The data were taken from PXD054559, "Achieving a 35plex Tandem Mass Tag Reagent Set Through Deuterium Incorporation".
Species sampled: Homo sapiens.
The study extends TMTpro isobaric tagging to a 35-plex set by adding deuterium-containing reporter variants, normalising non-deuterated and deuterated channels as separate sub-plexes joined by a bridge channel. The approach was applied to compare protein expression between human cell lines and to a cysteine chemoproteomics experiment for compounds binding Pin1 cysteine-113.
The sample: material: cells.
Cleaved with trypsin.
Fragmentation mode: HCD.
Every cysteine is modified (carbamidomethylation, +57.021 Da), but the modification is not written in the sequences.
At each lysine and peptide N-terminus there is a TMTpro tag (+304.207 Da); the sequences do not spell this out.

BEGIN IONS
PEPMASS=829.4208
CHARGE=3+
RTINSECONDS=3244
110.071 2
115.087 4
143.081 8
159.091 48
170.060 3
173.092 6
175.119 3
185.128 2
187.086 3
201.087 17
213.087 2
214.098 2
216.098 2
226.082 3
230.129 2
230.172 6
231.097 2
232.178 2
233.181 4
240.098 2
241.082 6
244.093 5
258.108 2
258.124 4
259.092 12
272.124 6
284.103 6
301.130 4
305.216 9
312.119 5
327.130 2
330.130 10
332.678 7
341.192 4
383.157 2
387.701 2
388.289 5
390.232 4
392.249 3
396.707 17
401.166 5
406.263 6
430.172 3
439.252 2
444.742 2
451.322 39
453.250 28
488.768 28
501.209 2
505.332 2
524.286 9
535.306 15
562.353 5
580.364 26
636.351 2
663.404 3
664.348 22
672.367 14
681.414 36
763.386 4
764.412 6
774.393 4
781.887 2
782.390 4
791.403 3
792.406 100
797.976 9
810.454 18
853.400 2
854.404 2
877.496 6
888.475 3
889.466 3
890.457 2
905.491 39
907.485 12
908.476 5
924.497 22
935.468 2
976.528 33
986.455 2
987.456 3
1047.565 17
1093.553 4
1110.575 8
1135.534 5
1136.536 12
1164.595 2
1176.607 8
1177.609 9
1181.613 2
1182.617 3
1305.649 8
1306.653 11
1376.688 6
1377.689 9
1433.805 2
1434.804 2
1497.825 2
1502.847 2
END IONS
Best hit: TEEQIAAEEAWNETEK 99%
Formula: C95[13C]14H170N22[15N]4O39 | Precursor mass error: -2.6 ppm | Cleavages seen: 15 of 15 | From protein: Unconventional myosin-XVIIIa (MYO18A, Q92614) | Organism: Homo sapiens
Annotation: 115.087 [int AA-CO], 143.081 [int AA], 159.091 [imm. W], 173.092 [int AE-CO], 185.128 [int IA], 201.087 [int AE], 213.087 [int ET-H2O], 216.098 [int NE-CO], 226.082 [int NE-H2O], 230.129 [int AW-CO], 231.097 [int ET], 240.098 [int EQ-H2O], 241.082 [int EE-H2O], 244.093 [int NE], 258.108 [int EQ], 258.124 [int AW], 259.092 [int EE], 272.124 [int AAE], 301.130 [int WN], 305.216 [cleaved tag], 312.119 [int AEE-H2O], 330.130 [int AEE], 401.166 [int AAEE], 406.263 [b1], 430.172 [int WNE], 451.322 [y1], 501.209 [int EAWN], 535.306 [b2], 562.353 [y2-H2O], 580.364 [y2], 636.351 [a3], 663.404 [y3-H2O], 664.348 [b3], 681.414 [y3], 764.412 [a4], 774.393 [b4-H2O], 782.390 [y11-H2O^2+], 792.406 [b4], 810.454 [y4], 877.496 [a5], 905.491 [b5], 924.497 [y5], 976.528 [b6], 1047.565 [b7], 1093.553 [y6-NH3], 1110.575 [y6], 1164.595 [y7-NH3], 1176.607 [b8], 1177.609 [b8 isotope], 1181.613 [y7], 1182.617 [y7 isotope], 1305.649 [b9], 1306.653 [b9 isotope], 1376.688 [b10], 1377.689 [b10 isotope]